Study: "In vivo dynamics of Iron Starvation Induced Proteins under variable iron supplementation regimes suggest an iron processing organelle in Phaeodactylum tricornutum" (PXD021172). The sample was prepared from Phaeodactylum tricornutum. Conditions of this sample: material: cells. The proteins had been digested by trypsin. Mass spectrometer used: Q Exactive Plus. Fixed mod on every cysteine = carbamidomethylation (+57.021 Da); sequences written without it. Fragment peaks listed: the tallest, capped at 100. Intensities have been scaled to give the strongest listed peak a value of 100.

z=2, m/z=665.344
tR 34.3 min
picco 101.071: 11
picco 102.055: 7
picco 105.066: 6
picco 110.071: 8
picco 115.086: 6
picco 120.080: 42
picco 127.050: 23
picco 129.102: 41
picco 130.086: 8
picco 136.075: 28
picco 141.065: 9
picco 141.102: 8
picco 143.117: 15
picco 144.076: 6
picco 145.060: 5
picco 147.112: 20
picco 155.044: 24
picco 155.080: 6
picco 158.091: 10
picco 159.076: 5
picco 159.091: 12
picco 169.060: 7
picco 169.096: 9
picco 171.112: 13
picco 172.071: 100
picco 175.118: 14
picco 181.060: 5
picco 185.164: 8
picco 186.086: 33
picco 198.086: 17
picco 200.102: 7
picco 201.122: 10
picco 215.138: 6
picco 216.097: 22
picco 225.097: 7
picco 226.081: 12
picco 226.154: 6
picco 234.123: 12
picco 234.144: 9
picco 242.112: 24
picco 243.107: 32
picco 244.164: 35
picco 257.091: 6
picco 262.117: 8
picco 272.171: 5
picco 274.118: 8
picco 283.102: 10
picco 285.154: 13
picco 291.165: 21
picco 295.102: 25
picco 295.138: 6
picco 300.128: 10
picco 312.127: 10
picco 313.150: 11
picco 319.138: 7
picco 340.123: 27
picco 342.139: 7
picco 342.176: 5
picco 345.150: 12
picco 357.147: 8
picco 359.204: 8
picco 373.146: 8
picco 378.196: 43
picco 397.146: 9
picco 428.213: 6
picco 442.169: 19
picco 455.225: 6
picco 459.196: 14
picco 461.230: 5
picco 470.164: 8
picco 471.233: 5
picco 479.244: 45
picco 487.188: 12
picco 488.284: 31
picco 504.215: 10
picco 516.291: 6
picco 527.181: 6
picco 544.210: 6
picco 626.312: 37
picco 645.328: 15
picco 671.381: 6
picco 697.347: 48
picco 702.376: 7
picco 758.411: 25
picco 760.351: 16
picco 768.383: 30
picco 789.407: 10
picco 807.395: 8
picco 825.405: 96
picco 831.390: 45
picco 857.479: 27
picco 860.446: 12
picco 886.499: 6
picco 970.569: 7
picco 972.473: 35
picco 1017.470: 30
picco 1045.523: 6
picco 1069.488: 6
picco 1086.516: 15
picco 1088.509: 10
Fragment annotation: imm F 120.080 | y1-H2O+ 129.102 | y2+ 244.164 | y4+ 488.284 | y1+ 147.112 | b11+ 1086.516 | a2+ 143.117 | b3+ 285.154 | b2+ 171.112 | y8+ 860.446 | imm Q 101.071 | y7+ 789.407 | y1-NH3+ 130.086 | y6+ 702.376 | b11-NH3+ 1069.488 | y2-H2O+ 226.154 | y10+ 1045.523 | b4+ 342.176
Interpretation: VANGQASVDPFPK [0.90]
PTMs: none; Elemental formula: C59H92N16O19; Calculated mass: 1328.6725 Da; Intensity explained: 18%; Source protein: Homoserine dehydrogenase (PTTT1_LOCUS41550, A0A8J9X791); Residues: 330-342; Protein's organism: Phaeodactylum tricornutum; Neutral mass: 1328.673 Da; Residues the ladder does not order: V1-A2, V8-D9, P10-F11
Apparently also in the isolation window: SGPAWADEVNQR, 2+, precursor 665.31. Ions: b2+ 145.060 | y1+ 175.118 | b3+ 242.112 | b4+ 313.150 | y5+ 645.328 | y6+ 760.351 | y7+ 831.390 | y8+ 1017.470 | y9+ 1088.509